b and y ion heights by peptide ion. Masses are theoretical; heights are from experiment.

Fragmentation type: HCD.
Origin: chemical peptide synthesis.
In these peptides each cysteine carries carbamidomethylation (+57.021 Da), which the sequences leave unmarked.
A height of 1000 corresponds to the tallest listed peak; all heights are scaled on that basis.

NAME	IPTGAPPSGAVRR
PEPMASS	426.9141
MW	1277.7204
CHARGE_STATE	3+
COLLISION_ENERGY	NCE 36
420.246=1000 "y8^2+"
534.799=520 "y11^2+"
484.275=410 "y10^2+"
371.720=320 "y7^2+"
175.119=300 "y1"
742.432=210 "y7"
455.764=90 "y9^2+"
645.379=70 "y6"
839.485=60 "y8"
583.325=50 "y12^2+"
211.144=40 "b2"
558.347=30 "y5"
910.522=30 "y9"
440.250=20 "b5"

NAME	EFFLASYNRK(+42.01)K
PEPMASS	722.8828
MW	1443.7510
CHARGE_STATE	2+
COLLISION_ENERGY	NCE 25
908.495=1000 "y7"
837.458=850 "y6"
584.827=690 "y9^2+"
424.187=570 "b3"
1021.579=430 "y8"
277.118=420 "b2"
511.293=330 "y8^2+"
750.426=320 "y5"
658.362=290 "y10^2+"
1168.647=200 "y9"
537.271=160 "b4"
587.362=160 "y4"
608.308=140 "b5"
1298.653=100 "b10"
454.751=80 "y7^2+"
147.113=60 "y1"
1128.547=60 "b9"
473.319=50 "y3"
317.218=30 "y2"
419.233=30 "y6^2+"
695.340=30 "b6"

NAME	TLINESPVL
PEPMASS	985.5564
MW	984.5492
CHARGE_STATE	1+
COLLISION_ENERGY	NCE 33
328.223=1000 "y3"
215.139=760 "b2"
415.255=310 "y4"
571.309=220 "b5"
442.266=150 "b4"
231.170=140 "y2"
658.341=120 "y6"
755.393=40 "b7"
854.462=40 "b8"

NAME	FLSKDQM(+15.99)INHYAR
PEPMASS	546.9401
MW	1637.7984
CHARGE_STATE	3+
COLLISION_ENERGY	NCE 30
547.271=1000 "b9^2+"
546.278=340 "y4"
689.830=300 "y11^2+"
582.267=70 "y9^2+"
660.321=70 "y5"
261.160=60 "b2"
746.372=60 "y12^2+"
646.314=50 "y10^2+"
175.119=40 "y1"
409.219=40 "y3"
524.753=40 "y8^2+"
866.408=40 "b7"
433.707=30 "b7^2+"
246.156=20 "y2"
273.643=20 "y4^2+"
330.664=20 "y5^2+"
773.405=20 "y6"
360.190=10 "b6^2+"
387.206=10 "y6^2+"
460.724=10 "y7^2+"
591.314=10 "b5"
920.441=10 "y7"
979.492=10 "b8"
1048.499=10 "y8"

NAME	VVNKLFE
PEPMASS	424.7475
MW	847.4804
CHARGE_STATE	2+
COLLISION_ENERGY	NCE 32
650.351=1000 "y5"
148.060=670 "y1"
199.144=660 "b2"
749.419=480 "y6"
295.129=450 "y2"
554.366=240 "b5"
408.213=120 "y3"
441.282=80 "b4"
313.187=50 "b3"
701.434=50 "b6"

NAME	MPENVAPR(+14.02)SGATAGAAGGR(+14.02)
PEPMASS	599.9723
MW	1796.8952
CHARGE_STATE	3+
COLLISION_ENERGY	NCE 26
614.331=1000 "y14^2+"
833.935=873 "y18^2+"
785.408=709 "y17^2+"
720.887=637 "y16^2+"
578.813=437 "y13^2+"
663.865=309 "y15^2+"
358.143=164 "b3"
502.273=127 "y6"
571.254=127 "b5"
229.101=73 "b2"
472.186=73 "b4"
648.822=73 "b13^2+"
613.303=55 "b12^2+"
374.215=36 "y4"
562.779=36 "b11^2+"
573.310=36 "y7"
642.292=36 "b6"
677.333=36 "b14^2+"
712.851=36 "b15^2+"
303.178=18 "y3"
674.358=18 "y8"

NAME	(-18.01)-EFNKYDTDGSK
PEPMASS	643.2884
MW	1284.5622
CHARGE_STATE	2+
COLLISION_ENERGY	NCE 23
785.331=1000 "y7"
291.166=960 "y3"
995.411=620 "b8"
507.241=610 "y5"
622.268=540 "y6"
779.336=520 "b6"
664.309=320 "b5"
147.113=270 "y1"
514.238=250 "y9^2+"
457.217=220 "y8^2+"
501.246=180 "b4"
234.145=90 "y2"

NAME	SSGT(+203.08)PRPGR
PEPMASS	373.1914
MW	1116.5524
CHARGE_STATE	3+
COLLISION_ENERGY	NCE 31
175.119=1000 "y1"
329.193=920 "y3"
175.071=840 "b2"
291.677=720 "y5^2+"
582.347=440 "y5"
232.093=170 "b3"

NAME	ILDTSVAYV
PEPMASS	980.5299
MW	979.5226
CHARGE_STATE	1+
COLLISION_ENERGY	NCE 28
700.388=1000 "b7"
342.202=810 "b3"
629.350=746 "b6"
530.282=714 "b5"
443.250=587 "b4"
227.175=397 "b2"
281.150=349 "y2"
863.451=333 "b8"
352.187=222 "y3"

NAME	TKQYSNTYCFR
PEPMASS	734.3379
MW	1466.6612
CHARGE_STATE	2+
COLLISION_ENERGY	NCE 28
1238.526=1000 "y9"
1110.467=850 "y8"
230.150=650 "b2"
947.404=550 "y7"
358.208=450 "b3"
683.814=200 "y10^2+"
860.372=200 "y6"
746.329=150 "y5"
482.218=100 "y3"
521.272=100 "b4"
645.281=100 "y4"
175.119=50 "y1"
619.767=50 "y9^2+"

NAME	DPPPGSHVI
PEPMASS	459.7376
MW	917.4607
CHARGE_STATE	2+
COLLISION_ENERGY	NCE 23
706.388=1000 "y7"
353.698=790 "y7^2+"
213.087=440 "b2"
609.336=360 "y6"
402.224=150 "y8^2+"
310.140=140 "b3"
394.190=120 "b8^2+"
132.102=110 "y1"
231.170=50 "y2"